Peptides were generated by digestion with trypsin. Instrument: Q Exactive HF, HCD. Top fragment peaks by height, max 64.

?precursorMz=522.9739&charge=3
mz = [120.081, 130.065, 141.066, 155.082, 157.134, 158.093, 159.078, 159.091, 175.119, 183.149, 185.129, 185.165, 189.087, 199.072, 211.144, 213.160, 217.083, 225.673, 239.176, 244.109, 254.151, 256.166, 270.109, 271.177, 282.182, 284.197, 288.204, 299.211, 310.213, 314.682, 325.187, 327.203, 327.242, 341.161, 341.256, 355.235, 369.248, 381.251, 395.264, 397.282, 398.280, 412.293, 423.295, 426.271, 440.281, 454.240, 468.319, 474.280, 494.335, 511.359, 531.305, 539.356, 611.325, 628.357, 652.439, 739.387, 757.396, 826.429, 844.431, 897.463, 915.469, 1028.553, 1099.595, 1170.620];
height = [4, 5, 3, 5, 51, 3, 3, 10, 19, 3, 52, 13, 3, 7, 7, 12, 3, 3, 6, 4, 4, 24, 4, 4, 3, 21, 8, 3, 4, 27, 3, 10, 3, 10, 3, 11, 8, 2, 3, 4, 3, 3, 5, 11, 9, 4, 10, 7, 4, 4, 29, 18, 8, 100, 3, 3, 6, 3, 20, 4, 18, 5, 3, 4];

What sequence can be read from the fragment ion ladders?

Taking the precursor at m/z 522.9739 with its charge of 3+, we get a neutral mass of 1565.900 Da.

y series (read from the C-terminus; start 19.018, water plus a proton):
y1 175.119: +156.101 = R
y2 288.204: +113.085 = L/I
y3 474.280: +186.076 = W
y4 531.305: +57.025 = G
y5 628.357: +97.052 = P
y6 757.396: +129.039 = E
y7 844.431: +87.035 = S
y8 915.469: +71.038 = A
y9 1028.553: +113.084 = L/I
y10 1099.595: +71.042 = A
y11 1170.620: +71.025 = A
Remainder from the last y ion to MH+: 396.29 = a gap, left open

b ladder as read from the N-terminus, with a proton (1.007) as the base:
b2 185.129: +184.122 = a gap that could be A + L/I
b3 284.197: +99.068 = V
b4 397.282: +113.085 = L/I
b5 468.319: +71.037 = A
b6 539.356: +71.037 = A
b7 652.439: +113.083 = L/I

Partial sequence: {184.122}VLAALASEPGWLR. Leu and Ile weigh the same, so both are written L.

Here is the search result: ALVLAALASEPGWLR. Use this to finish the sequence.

AL weighs 184.121, for the gap of 184.122.
The whole peptide comes to 1565.893 Da, against 1565.900 measured.

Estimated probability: 99%
Fragment annotation: y_5 = 628.36; b_2 = 185.13; a_2 = 157.13; y_4 = 531.31; y_5^2 = 314.68; LAA internal = 256.17; b_3 = 284.20; y_7 = 844.43; y_1 = 175.12; b_6 = 539.36; y_8 = 915.47; LV-CO internal = 185.17; LV internal = 213.16; VLAA internal = 355.24; PGW internal = 341.16; AALA internal = 327.20; Imm-W = 159.09; b_5 = 468.32; y_5-NH3 = 611.33; y_2 = 288.20; LAAL internal = 369.25; SE-H2O internal = 199.07; y_3 = 474.28; y_6 = 757.40; y_9 = 1028.55; PG internal = 155.08; GW internal = 244.11; a_6 = 511.36; b_4 = 397.28; y_8-H2O = 897.46; y_11 = 1170.62; y_2-NH3 = 271.18; SE internal = 217.08; SE-CO internal = 189.09; y_6-H2O = 739.39; b_7 = 652.44; y_10 = 1099.60; AS internal = 159.08; AS-H2O internal = 141.07; y_1-NH3 = 158.09; y_7-H2O = 826.43